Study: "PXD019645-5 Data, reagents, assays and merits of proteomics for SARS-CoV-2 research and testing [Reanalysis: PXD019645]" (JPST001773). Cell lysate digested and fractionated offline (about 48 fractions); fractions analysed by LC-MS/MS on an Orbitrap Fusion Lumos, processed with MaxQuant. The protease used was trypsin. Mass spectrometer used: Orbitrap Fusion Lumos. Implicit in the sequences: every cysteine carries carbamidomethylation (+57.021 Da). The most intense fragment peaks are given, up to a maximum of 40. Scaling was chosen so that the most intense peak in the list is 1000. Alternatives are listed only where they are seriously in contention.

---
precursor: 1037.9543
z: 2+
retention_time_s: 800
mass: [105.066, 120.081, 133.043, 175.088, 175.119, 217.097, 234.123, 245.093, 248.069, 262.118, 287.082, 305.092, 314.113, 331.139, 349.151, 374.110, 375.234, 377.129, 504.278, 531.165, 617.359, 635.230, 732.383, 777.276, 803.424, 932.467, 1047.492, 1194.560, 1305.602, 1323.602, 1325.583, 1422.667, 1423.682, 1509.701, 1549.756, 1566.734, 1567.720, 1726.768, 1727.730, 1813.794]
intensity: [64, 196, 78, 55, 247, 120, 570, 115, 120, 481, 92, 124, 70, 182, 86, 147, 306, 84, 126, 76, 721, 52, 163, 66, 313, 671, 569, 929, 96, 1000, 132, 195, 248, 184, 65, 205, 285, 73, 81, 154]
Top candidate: NFSCGSVEFDEADLESLR - 99%
Monoisotopic mass: 2073.8949 Da; Backbone bonds with an ion: 15 of 17; Order taken from the database: N1-F2, S16-L17
Interpreted peaks: {"F immonium": 120.08, "C(cam) immonium": 133.04, "y1": 175.12, "a2": 234.12, "b2-NH3": 245.09, "internal SC": 248.07, "b2": 262.12, "internal SCG-H2O": 287.08, "internal SCG": 305.09, "b3-H2O": 331.14, "b3": 349.15, "y3": 375.23, "y4": 504.28, "y5": 617.36, "b6-H2O": 635.23, "y6": 732.38, "y7": 803.42, "y8": 932.47, "y9": 1047.49, "y10": 1194.56, "y11-H2O": 1305.60, "y11": 1323.60, "y12": 1422.67, "y12 iso1": 1423.68, "y13": 1509.70, "y14": 1566.73, "y15": 1726.77, "y16": 1813.79}